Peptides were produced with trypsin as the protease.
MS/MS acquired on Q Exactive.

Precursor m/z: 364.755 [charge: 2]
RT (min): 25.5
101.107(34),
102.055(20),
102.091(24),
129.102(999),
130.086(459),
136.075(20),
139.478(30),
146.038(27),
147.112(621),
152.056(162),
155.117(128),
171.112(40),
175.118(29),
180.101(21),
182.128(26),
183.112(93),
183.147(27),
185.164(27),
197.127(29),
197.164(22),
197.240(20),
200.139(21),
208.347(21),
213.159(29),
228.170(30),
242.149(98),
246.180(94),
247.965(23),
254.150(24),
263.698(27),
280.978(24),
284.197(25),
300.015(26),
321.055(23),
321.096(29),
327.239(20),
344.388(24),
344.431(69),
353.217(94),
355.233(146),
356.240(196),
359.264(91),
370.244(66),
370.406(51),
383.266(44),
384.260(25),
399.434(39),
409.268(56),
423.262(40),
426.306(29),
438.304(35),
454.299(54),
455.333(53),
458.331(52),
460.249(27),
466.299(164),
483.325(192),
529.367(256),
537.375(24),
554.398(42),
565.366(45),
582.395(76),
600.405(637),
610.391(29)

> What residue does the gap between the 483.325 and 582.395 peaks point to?
Taking the difference yields 99.070, in agreement with valine (V), residue mass 99.068.

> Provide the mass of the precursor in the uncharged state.
Take the m/z, subtract 1.00728, multiply what remains by 2, and you get 727.495 Da.

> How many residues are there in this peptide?
Peptide length = 7 residues.

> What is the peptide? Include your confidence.
KAAVLVK (0.99)

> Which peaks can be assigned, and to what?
[(101.107, "a1"), (129.102, "y1-H2O"), (130.086, "y1-NH3"), (147.112, "y1"), (171.112, "int AV"), (182.128, "b2-H2O"), (183.112, "b2-NH3"), (185.164, "int VL-CO"), (200.139, "b2"), (213.159, "int VL"), (228.170, "y2-H2O"), (242.149, "int AAV"), (246.180, "y2"), (254.150, "b3-NH3"), (284.197, "int AVL"), (353.217, "b4-NH3"), (355.233, "int AAVL"), (356.240, "precursor-NH3^2"), (359.264, "y3"), (370.244, "b4"), (383.266, "int AVLV"), (455.333, "a5"), (458.331, "y4"), (466.299, "b5-NH3"), (483.325, "b5"), (529.367, "y5"), (554.398, "a6"), (565.366, "b6-NH3"), (582.395, "b6"), (600.405, "y6")]

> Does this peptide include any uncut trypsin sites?
The number of missed sites is 1: after K1.

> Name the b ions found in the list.
b2, b4, b5 and b6.

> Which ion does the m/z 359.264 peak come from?
Assignment for m/z 359.264: y3, i.e. the last 3 residues (LVK), charge 1+.

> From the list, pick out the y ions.
y1, y2, y3, y4, y5 and y6.